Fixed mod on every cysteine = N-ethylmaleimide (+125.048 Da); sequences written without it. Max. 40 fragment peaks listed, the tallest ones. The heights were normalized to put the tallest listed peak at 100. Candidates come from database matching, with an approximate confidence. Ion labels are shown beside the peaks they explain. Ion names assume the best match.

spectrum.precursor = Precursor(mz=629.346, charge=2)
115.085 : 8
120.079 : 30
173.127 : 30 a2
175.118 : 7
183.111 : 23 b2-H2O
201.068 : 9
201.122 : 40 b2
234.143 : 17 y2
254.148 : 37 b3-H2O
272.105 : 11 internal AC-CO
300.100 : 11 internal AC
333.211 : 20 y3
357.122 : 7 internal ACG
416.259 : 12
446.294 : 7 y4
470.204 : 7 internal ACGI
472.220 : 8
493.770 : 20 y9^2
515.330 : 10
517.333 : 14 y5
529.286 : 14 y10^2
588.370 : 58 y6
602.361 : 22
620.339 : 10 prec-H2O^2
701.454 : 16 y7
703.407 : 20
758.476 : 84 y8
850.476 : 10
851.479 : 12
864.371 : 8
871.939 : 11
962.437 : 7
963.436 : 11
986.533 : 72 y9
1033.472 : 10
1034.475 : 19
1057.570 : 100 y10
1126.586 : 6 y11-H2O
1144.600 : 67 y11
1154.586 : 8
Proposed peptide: LSACGIAAIVSK
Confidence: very high, 99%
Molecular formula: C55H96N14O17S
Calculated monoisotopic mass: 1256.6799 Da
Explained intensity: 75%
Bond coverage: 10 of 11
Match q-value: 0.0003
Precursor neutral mass: 1256.677 Da
Probably mixed in: AAGYTHFDVAFTSVLQR (3+, m/z 628.32): y1 175.118, y3 416.259, y4 515.330, y5 602.361, y6 703.407, y7 850.476, b9 962.437, b10 1033.472

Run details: The study covers Yarrowia lipolytica and Rhodotorula toruloides. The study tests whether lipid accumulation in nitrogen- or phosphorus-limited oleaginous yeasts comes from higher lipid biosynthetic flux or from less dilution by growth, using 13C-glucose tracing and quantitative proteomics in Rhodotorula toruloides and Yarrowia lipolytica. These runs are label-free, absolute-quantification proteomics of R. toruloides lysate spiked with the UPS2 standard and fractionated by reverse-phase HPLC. The digestion used trypsin. Fragmentation: HCD.